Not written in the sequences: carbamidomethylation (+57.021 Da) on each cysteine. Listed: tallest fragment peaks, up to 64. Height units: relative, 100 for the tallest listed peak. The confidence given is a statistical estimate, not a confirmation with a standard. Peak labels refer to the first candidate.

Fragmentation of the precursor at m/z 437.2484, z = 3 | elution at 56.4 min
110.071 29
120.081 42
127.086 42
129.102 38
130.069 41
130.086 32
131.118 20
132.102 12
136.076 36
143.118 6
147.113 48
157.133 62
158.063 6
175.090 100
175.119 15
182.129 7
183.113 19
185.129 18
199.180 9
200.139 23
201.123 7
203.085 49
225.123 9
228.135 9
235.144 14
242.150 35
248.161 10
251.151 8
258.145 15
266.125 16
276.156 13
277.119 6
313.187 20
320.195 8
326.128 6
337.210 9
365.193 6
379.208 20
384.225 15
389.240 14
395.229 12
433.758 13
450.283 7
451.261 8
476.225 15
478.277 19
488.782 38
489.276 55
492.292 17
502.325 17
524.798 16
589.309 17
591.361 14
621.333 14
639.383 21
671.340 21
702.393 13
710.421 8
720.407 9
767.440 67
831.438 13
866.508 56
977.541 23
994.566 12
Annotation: immonium H = 110.071, y1-H2O = 129.102, y2-NH3++ = 130.069, y1-NH3 = 130.086, y1 = 147.113, int(AI-CO) = 157.133, a2 = 175.090, int(AI) = 185.129, int(QV-CO) = 200.139, b2 = 203.085, int(QV) = 228.135, int(IQ) = 242.150, int(HL) = 251.151, y2-H2O = 258.145, int(GAH) = 266.125, y2 = 276.156, int(AIQ) = 313.187, y5++ = 320.195, int(VGAH) = 365.193, int(GAHL) = 379.208, y7++ = 384.225, y3 = 389.240, y8++ = 433.758, y9-H2O++ = 488.782, y9-NH3++ = 489.276, y4 = 502.325, y5 = 639.383, y6 = 710.421, y7 = 767.440, y8 = 866.508, y9-NH3 = 977.541, y9 = 994.566
Proposed sequence: MAIQVGAHLLEK [99%]
Modified residues: none
Chemical formula: C58H100N16O16S
Precursor mass error: +0.7 ppm
Intensity explained: 67%
Bonds covered: 10 of 11
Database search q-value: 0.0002
Residues the ladder does not order: M1-A2

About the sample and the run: Proteolytic enzyme: trypsin. For these measurements the instrument was Orbitrap Exploris 480 and fragmentation was done by HCD.